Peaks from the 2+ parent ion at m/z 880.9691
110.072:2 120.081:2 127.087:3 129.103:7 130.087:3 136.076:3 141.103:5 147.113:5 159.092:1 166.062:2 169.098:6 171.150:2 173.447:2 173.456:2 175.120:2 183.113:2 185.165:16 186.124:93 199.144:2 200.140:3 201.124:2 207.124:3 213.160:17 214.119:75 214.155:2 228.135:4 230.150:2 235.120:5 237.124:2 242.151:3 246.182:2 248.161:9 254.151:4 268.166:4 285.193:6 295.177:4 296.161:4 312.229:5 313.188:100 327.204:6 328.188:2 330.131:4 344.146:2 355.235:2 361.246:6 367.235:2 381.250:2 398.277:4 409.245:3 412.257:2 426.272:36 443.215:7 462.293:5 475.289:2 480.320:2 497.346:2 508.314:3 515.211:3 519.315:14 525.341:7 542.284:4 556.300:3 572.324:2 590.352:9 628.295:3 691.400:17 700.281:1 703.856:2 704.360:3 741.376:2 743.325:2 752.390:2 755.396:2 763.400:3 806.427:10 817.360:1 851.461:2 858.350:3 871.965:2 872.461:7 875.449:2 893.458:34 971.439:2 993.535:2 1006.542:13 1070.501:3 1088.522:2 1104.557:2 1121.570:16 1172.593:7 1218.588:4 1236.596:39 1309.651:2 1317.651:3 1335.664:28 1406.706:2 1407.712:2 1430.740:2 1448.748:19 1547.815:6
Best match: NVVLVDDISDTAGTITK
Estimated confidence: 0.99
Not ruled out: none
PTMs: none | Chemical formula: C75H129N19O29 | Precursor error: +1.9 ppm | Intensity explained: 83% | Neutral mass: 1759.924 Da | Residues whose order the peaks leave open: N1-V2
Fragment assignments: 129.103 -> y(1)-H2O; 130.087 -> y(1)-NH3; 147.113 -> y(1); 171.150 -> int. VV-CO; 183.113 -> int. IS-H2O; 185.165 -> int. VL-CO; 186.124 -> a(2); 199.144 -> int. VV; 201.124 -> int. IS; 213.160 -> int. VL; 214.119 -> b(2); 230.150 -> y(2)-H2O; 248.161 -> y(2); 285.193 -> a(3); 295.177 -> b(3)-H2O; 296.161 -> b(3)-NH3; 312.229 -> int. VVL; 313.188 -> b(3); 328.188 -> int. LVD; 330.131 -> int. VDD; 344.146 -> int. DDI; 361.246 -> y(3); 398.277 -> a(4); 409.245 -> b(4)-NH3; 426.272 -> b(4); 443.215 -> int. LVDD; 462.293 -> y(4); 497.346 -> a(5); 508.314 -> b(5)-NH3; 519.315 -> y(5); 525.341 -> b(5); 590.352 -> y(6); 691.400 -> y(7); 755.396 -> b(7); 806.427 -> y(8); 851.461 -> b(8)-NH3; 871.965 -> p-H2O++; 872.461 -> p-NH3++; 875.449 -> y(9)-H2O; 893.458 -> y(9); 1006.542 -> y(10); 1121.570 -> y(11); 1218.588 -> y(12)-H2O; 1236.596 -> y(12); 1317.651 -> y(13)-H2O; 1335.664 -> y(13); 1430.740 -> y(14)-H2O; 1448.748 -> y(14); 1547.815 -> y(15)
Likely co-fragmented peptide: QLLPHPWDALDQTVK [z=2] - 242.151 -> b(2); 246.182 -> y(2); 355.235 -> b(3); 475.289 -> y(4); 1172.593 -> y(10); 1309.651 -> y(11); 1406.706 -> y(12)

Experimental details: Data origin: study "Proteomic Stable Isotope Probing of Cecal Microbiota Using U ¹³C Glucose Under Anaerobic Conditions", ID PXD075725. Sample details: organism: mouse cecal microbiota; treatment: 100% U-13C glucose labelling; medium: deoxygenated M9 medium with 0.3 g/L sodium thioglycolate; setting: anaerobic incubation. Proteins were cut into peptides with trypsin. The instrument was Orbitrap Fusion Lumos, and the fragmentation method was HCD.